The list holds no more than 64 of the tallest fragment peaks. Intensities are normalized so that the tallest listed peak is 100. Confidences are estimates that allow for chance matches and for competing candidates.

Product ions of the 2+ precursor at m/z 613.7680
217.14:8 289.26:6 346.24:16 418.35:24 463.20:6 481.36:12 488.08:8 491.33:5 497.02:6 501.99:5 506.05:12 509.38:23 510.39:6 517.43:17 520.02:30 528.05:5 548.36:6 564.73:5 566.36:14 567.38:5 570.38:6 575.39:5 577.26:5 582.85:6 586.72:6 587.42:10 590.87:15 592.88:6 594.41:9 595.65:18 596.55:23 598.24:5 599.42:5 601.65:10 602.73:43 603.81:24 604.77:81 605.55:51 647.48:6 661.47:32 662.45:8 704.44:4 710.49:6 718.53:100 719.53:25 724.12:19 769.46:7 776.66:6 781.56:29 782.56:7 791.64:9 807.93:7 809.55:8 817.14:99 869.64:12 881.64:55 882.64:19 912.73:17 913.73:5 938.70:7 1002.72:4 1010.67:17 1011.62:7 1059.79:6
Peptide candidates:
- TDEYGGSVENR (0.99)
Peak assignments:
217.14,b2
289.26,y2
346.24,b3
418.35,y3
481.36,a4
491.33,b4-H2O
506.05,y9^2
509.38,b4
510.39,b4 isotope
517.43,y4
548.36,b5-H2O
566.36,b5
567.38,b5 isotope
587.42,y5-NH3
604.77,precursor-H2O^2
661.47,y6
662.45,y6 isotope
710.49,b7
718.53,y7
719.53,y7 isotope
809.55,b8
881.64,y8
882.64,y8 isotope
1010.67,y9
1011.62,y9 isotope

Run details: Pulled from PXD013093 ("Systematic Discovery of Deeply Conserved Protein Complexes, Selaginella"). Sample origin: Selaginella moellendorffii. The sample: run type: fraction series; material: green tissue; extract: native protein extract, size exclusion chromatography; fraction: SEC fraction 23. For digestion, trypsin was used. The spectra were recorded on Orbitrap Fusion Lumos. Low-resolution MS/MS; allow 0.5 m/z on fragment masses.